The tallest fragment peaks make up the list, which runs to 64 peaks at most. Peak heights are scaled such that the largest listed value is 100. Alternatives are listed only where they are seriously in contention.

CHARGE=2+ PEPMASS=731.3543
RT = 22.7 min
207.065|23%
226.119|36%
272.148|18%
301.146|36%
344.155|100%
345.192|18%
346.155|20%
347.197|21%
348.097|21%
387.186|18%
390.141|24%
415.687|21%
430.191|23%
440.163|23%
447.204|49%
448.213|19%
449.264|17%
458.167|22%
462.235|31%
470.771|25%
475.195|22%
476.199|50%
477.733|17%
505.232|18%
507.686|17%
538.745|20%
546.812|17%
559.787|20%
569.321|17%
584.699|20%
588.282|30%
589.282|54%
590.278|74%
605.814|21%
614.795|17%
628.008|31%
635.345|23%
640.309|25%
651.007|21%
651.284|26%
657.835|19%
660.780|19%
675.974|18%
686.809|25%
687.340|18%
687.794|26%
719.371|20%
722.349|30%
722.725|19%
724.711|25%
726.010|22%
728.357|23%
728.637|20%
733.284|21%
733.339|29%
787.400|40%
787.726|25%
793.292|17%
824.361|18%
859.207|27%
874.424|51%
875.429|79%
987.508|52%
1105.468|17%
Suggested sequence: TNQMIGNIEDKAQ [85%]
Mods: none | Precursor mass error: +0.8 ppm | Explained intensity: 26% | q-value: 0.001 | Specificity: one end was not made by the enzyme | Order taken from the database: T1-Q3, G6-I8, E9-Q13
Identified fragments:
207.065|23% (unassigned)
226.119|36% (unassigned)
272.148|18% (unassigned)
301.146|36% (unassigned)
344.155|100% (b3)
345.192|18% (unassigned)
346.155|20% (unassigned)
347.197|21% (unassigned)
348.097|21% (unassigned)
387.186|18% (unassigned)
390.141|24% (unassigned)
415.687|21% (unassigned)
430.191|23% (unassigned)
440.163|23% (unassigned)
447.204|49% (a4)
448.213|19% (unassigned)
449.264|17% (unassigned)
458.167|22% (b4-NH3)
462.235|31% (unassigned)
470.771|25% (unassigned)
475.195|22% (b4)
476.199|50% (unassigned)
477.733|17% (unassigned)
505.232|18% (unassigned)
507.686|17% (unassigned)
538.745|20% (unassigned)
546.812|17% (unassigned)
559.787|20% (y10(2+))
569.321|17% (unassigned)
584.699|20% (unassigned)
588.282|30% (b5)
589.282|54% (unassigned)
590.278|74% (y5)
605.814|21% (unassigned)
614.795|17% (y11-H2O(2+))
628.008|31% (unassigned)
635.345|23% (unassigned)
640.309|25% (unassigned)
651.007|21% (unassigned)
651.284|26% (unassigned)
657.835|19% (unassigned)
660.780|19% (unassigned)
675.974|18% (unassigned)
686.809|25% (unassigned)
687.340|18% (unassigned)
687.794|26% (unassigned)
719.371|20% (unassigned)
722.349|30% (parent-H2O(2+))
722.725|19% (unassigned)
724.711|25% (unassigned)
726.010|22% (unassigned)
728.357|23% (unassigned)
728.637|20% (unassigned)
733.284|21% (unassigned)
733.339|29% (unassigned)
787.400|40% (unassigned)
787.726|25% (unassigned)
793.292|17% (unassigned)
824.361|18% (unassigned)
859.207|27% (unassigned)
874.424|51% (y8)
875.429|79% (unassigned)
987.508|52% (y9)
1105.468|17% (unassigned)

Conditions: Measurements were performed with timsTOF Pro as the instrument.